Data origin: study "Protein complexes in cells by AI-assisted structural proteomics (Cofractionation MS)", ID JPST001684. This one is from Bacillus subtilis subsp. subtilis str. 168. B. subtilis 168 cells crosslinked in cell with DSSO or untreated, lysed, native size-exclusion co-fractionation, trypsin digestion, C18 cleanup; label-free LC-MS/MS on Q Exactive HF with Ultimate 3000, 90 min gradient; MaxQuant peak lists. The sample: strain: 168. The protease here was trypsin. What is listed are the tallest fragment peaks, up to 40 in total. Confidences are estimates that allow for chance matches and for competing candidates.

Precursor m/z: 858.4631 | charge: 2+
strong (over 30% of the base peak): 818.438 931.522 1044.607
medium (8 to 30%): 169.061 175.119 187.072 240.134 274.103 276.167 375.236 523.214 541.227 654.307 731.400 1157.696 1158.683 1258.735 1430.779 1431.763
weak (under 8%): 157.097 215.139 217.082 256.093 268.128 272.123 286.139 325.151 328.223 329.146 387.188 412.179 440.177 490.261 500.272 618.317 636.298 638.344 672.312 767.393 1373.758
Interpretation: EGVGDTLLISLQDVTR - 99%
Modified residues: none
Elemental formula: C73H126N20O27
Theoretical neutral mass: 1714.9101 Da
Mass error: +0.9 ppm
Observed mass: 1714.912 Da
Labelled peaks: 818.438 -> y7, 1044.607 -> y9, 931.522 -> y8, 187.072 -> b2, 541.227 -> b6-H2O, 1258.735 -> y11, 1157.696 -> y10, 731.400 -> y6, 1430.779 -> y13, 375.236 -> y3, 274.103 -> internal-GDT, 175.119 -> y1, 654.307 -> b7-H2O, 169.061 -> b2-H2O, 276.167 -> y2, 618.317 -> y5, 268.128 -> b3-H2O, 325.151 -> b4-H2O, 490.261 -> y4, 1373.758 -> y12, 215.139 -> internal-TL, 387.188 -> internal-GDTL, 440.177 -> b5-H2O, 272.123 -> internal-VGD, 328.223 -> internal-TLL, 672.312 -> b7, 286.139 -> b3, 256.093 -> internal-GDT-H2O, 217.082 -> internal-DT, 157.097 -> internal-GV, 767.393 -> b8-H2O, 329.146 -> internal-GVGD